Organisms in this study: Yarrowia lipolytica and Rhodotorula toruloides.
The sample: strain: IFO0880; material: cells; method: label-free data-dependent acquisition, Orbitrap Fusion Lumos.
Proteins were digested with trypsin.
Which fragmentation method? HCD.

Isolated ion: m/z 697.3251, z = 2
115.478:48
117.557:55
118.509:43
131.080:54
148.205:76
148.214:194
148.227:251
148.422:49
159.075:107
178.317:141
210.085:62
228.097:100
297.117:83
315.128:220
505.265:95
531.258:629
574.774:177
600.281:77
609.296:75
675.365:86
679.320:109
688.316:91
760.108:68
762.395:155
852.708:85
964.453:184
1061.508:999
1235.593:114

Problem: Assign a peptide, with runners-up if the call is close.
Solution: ASSSPSDSGLSSSPK - 99%

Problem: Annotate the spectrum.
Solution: {"505.265": "y5", "675.365": "y7", "762.395": "y8", "964.453": "y10", "1061.508": "y11", "531.258": "y11++", "574.774": "y12++", "159.075": "b2", "228.097": "b3-H2O", "315.128": "b4-H2O", "131.080": "a2", "688.316": "prec-H2O++"}

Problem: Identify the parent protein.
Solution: Adenosine kinase (RHTO0S_23e01926g, A0A061BQ33, Rhodotorula toruloides), residues 270 to 284 (other genes whose proteins hold it: 1).

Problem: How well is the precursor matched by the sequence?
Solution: From the calculated m/z, 697.3257, an error of -0.9 ppm follows.

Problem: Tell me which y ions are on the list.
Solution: y5, y7, y8, y10, y11 and y12.

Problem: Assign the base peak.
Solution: m/z 1061.508 is due to y11, that is, the last 11 residues (PSDSGLSSSPK), charge 1+.